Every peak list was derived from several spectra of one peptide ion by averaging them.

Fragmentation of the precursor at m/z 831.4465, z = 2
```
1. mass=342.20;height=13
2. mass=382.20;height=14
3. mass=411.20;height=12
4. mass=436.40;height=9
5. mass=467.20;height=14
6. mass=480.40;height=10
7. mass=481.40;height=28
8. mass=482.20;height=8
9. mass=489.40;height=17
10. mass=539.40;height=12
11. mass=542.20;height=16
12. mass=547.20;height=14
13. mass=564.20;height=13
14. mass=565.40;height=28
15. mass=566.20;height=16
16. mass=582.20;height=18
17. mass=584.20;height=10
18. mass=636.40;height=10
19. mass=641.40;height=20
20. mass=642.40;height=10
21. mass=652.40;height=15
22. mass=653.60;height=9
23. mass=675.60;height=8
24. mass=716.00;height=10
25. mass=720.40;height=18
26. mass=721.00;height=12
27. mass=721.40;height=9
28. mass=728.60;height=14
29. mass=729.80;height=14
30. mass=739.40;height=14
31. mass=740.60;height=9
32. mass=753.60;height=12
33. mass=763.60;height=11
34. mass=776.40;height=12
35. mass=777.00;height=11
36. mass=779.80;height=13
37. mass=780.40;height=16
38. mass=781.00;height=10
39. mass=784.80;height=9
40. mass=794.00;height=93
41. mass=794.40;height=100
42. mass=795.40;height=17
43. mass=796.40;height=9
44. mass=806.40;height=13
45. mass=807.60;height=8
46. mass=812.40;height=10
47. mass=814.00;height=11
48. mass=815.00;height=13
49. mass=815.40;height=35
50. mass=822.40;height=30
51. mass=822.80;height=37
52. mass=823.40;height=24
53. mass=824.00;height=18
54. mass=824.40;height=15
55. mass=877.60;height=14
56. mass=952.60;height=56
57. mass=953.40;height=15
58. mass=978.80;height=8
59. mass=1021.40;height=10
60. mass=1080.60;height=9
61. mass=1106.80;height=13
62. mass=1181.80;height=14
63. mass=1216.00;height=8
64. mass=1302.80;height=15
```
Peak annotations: 342.20 -> y3, 382.20 -> b4, 411.20 -> y4-H2O, 481.40 -> b5, 482.20 -> b5 13C, 542.20 -> y5, 564.20 -> b6-H2O, 565.40 -> b6-NH3, 582.20 -> b6, 641.40 -> y6, 642.40 -> y6 13C, 794.40 -> b15++, 822.80 -> parent-H2O++, 952.60 -> y9, 953.40 -> y9 13C, 1080.60 -> y10, 1181.80 -> y11, 1216.00 -> b12-H2O, 1302.80 -> b13-H2O
Call: Q[Gln->pyro-Glu]VGNVTKPTIVISHEG
Match probability: 99%
Alternative assignments: nothing close
Modified residues: cyclisation to pyroglutamate on Q1; Theoretical neutral mass: 1660.8784 Da; Intensity explained: 39%; Backbone bonds with an ion: 8 of 15

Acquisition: The sample originates from Danio rerio. Acquired with CID fragmentation. Fragments were measured at unit resolution, so match them within 0.5 m/z.